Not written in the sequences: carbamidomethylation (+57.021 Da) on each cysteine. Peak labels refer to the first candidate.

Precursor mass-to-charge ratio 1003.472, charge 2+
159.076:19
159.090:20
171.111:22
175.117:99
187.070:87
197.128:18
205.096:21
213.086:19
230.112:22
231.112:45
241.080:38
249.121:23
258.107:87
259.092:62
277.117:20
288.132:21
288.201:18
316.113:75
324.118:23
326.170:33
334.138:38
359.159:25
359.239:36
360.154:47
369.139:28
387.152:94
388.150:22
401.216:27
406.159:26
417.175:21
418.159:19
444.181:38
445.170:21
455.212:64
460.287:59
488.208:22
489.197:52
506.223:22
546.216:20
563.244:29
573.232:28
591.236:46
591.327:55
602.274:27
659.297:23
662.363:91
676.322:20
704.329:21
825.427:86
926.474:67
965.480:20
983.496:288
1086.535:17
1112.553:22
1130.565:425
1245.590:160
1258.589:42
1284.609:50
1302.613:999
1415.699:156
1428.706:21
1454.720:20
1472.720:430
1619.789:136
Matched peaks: y1 175.117, y2 288.201, y3 359.239, y4 460.287, y5 591.327, y6 662.363, y7 825.427, y8 926.474, y9 983.496, y10 1130.565, y11 1245.590, y12 1302.613, y13 1415.699, y14 1472.720, y15 1619.789, b3 258.107, b4 387.152, b6 591.236, b7 704.329, y9-H2O 965.480, y10-H2O 1112.553, y12-H2O 1284.609, b4-H2O 369.139, b6-H2O 573.232, a3 230.112, a6 563.244, internal-GT 159.076, internal-GI 171.111, internal-GE 187.070, internal-FG 205.096, internal-EE-H2O 241.080, internal-EF-CO 249.121, internal-EE 259.092, internal-EF 277.117, internal-GEE 316.113, internal-EFG 334.138, internal-EEF-H2O 388.150, internal-EEF 406.159
Call: AGEEFGIGDFGTYAMTALR (99%)
Modifications: none | Chemical formula: C89H132N22O29S | Calculated monoisotopic mass: 2004.9251 Da | Intensity explained: 85% | Cleavages seen: 16 of 18 | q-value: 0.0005 | Observed mass: 2004.929 Da

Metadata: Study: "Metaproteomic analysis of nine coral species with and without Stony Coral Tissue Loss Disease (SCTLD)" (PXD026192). Experimental condition: organism: Meandrina meandrites; material: coral nubbin (tissue with skeleton). Proteins were subjected to digestion with trypsin. Data acquired on Orbitrap Fusion Lumos.